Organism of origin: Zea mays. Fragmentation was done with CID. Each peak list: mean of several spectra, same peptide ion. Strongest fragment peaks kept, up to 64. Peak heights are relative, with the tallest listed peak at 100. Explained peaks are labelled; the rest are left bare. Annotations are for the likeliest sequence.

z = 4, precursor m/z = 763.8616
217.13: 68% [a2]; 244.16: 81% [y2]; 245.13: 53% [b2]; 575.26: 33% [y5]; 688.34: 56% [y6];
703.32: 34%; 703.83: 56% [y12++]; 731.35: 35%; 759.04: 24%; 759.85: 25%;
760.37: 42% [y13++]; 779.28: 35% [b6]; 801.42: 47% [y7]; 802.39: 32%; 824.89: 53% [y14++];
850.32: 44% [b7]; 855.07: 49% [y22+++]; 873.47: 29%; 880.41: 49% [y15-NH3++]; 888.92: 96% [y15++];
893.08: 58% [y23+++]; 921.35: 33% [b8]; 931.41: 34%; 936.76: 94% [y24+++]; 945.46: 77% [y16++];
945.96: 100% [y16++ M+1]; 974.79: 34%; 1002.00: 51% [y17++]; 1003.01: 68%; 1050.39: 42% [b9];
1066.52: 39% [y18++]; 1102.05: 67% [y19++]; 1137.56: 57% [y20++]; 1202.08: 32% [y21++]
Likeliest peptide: MLMNC[+57.0215]EAAELLQEIHEHMAILSEDPK [secure, 99%]
Elemental formula: C129H210N34O43S4; Theoretical neutral mass: 3051.4174 Da; Cleavages seen: 17 of 25; Stretches of unproven order: M1-L2, H15-A19, S22-D24, P25-K26